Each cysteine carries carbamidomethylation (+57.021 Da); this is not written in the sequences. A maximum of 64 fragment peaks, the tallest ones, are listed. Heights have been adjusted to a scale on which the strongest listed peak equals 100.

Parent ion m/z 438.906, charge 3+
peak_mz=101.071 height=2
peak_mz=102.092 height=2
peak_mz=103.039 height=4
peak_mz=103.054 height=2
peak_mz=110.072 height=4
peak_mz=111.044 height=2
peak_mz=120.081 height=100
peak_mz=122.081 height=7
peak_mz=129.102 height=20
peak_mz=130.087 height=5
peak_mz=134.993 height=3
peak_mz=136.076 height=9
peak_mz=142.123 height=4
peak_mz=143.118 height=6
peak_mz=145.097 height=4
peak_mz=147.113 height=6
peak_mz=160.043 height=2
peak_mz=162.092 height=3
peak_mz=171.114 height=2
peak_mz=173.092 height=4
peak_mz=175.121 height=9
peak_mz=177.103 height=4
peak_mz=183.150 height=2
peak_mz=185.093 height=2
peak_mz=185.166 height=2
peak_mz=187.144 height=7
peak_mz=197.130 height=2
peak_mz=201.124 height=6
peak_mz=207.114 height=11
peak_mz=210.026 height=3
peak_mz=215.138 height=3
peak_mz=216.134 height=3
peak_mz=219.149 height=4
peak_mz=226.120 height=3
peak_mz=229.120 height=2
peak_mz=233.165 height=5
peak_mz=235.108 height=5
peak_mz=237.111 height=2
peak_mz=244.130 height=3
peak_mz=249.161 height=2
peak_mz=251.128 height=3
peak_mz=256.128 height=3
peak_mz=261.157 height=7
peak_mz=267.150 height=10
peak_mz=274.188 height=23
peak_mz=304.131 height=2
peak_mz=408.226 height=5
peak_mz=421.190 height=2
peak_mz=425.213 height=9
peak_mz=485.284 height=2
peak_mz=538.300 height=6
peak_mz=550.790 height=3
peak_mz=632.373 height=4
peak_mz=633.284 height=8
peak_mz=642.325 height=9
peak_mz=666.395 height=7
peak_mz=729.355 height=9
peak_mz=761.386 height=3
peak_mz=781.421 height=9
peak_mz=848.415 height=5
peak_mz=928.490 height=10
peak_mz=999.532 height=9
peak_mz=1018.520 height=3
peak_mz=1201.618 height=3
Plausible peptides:
- LTTAFDKISYR (99%)
Calculated monoisotopic mass: 1313.6980 Da
Explained intensity: 49%
Bond coverage: 9 of 10
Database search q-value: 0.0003
Source protein: Probable intramembrane protease YKL100C (YKL100C, P34248)
Taxon: Saccharomyces cerevisiae
Peak identities: 120.081 [immonium F] | 928.490 [y7] | 781.421 [y6] | 425.213 [y3] | 999.532 [y8] | 175.121 [y1] | 136.076 [immonium Y] | 666.395 [y5] | 187.144 [a2] | 538.300 [y4] | 201.124 [internal IS] | 173.092 [internal TA] | 145.097 [internal TA-28] | 216.134 [internal DK-28] | 215.138 [b2] | 550.790 [y9(2+)] | 1201.618 [y10] | 244.130 [internal DK] | 197.130 [b2-18]

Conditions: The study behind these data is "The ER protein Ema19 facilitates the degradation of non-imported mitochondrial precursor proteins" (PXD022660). The study's record names Chlamydomonas reinhardtii and Saccharomyces cerevisiae. The study asks how the ER membrane protein Ema19 affects the fate of mitochondrial precursor proteins that fail to be imported in yeast. Digestion was done with trypsin. The spectra were recorded on Q Exactive HF. Fragments with a clear isotope pattern were recalculated as singly charged ions.